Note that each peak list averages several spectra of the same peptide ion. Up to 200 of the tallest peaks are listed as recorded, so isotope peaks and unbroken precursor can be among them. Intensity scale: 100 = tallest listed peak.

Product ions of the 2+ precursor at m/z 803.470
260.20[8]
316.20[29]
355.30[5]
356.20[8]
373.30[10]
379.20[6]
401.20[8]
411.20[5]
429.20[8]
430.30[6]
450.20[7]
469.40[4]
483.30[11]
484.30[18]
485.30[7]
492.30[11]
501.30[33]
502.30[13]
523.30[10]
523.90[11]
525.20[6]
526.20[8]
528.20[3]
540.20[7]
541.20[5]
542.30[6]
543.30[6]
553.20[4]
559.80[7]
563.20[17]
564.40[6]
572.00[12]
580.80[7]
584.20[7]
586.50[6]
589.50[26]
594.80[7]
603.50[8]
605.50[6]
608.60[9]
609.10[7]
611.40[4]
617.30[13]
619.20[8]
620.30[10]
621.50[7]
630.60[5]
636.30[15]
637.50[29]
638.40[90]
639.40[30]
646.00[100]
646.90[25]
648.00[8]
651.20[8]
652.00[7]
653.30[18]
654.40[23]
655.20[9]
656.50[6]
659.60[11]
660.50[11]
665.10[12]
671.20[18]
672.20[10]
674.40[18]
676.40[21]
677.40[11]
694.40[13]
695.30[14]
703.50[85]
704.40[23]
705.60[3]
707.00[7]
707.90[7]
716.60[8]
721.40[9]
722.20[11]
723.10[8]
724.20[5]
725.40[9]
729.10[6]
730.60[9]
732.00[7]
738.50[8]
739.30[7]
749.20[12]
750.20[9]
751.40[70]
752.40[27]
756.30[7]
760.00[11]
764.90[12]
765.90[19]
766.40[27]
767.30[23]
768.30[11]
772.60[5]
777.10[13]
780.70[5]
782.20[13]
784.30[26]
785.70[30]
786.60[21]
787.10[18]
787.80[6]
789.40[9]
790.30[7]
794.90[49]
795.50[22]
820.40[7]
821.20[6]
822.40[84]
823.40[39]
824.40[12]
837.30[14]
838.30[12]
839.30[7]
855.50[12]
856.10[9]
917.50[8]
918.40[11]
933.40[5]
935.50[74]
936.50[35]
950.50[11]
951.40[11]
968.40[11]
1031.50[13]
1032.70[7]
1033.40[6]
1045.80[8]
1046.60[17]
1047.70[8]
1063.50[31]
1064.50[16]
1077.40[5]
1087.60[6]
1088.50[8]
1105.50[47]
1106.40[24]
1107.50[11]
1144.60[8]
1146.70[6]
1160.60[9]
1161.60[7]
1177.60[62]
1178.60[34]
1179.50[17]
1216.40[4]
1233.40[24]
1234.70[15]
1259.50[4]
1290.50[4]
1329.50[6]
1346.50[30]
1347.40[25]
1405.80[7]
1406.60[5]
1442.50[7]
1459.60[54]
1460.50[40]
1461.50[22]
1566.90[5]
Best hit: SLDINQIALHQLIK 99%
Chemical formula: C72H124N20O21; Calculated mass: 1604.9250 Da; Bond coverage: 13 of 13; Organism: Escherichia coli; Order not shown by the fragments: none
Assigned peaks: 260.20 is y2, 373.30 is y3, 501.30 is y4, 638.40 is y5, 751.40 is y6, 822.40 is y7, 935.50 is y8, 1063.50 is y9, 1177.60 is y10, 589.50 is y10++, 646.00 is y11++, 1405.80 is y12, 703.50 is y12++, 760.00 is y13++, 316.20 is b3, 429.20 is b4, 543.30 is b5, 671.20 is b6, 784.30 is b7, 855.50 is b8, 968.40 is b9, 1105.50 is b10, 1346.50 is b12, 1459.60 is b13, 356.20 is y3-NH3, 483.30 is y4-H2O, 620.30 is y5-H2O, 917.50 is y8-H2O, 1160.60 is y10-NH3, 411.20 is b4-H2O, 525.20 is b5-H2O, 526.20 is b5-NH3, 653.30 is b6-H2O, 766.40 is b7-H2O, 837.30 is b8-H2O, 950.50 is b9-H2O, 1088.50 is b10-NH3, 401.20 is a4, 756.30 is a7, 502.30 is y4 M+1, 639.40 is y5 M+1, 672.20 is b6 M+1, 752.40 is y6 M+1, 823.40 is y7 M+1, 936.50 is y8 M+1, 1064.50 is y9 M+1, 1106.40 is b10 M+1, 1161.60 is y10-NH3 M+1, 1178.60 is y10 M+1, 1347.40 is b12 M+1, 1460.50 is b13 M+1

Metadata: The origin of the sample is Escherichia coli. Note that fragmentation was by CID. Fragments were measured at unit resolution, so match them within 0.5 m/z.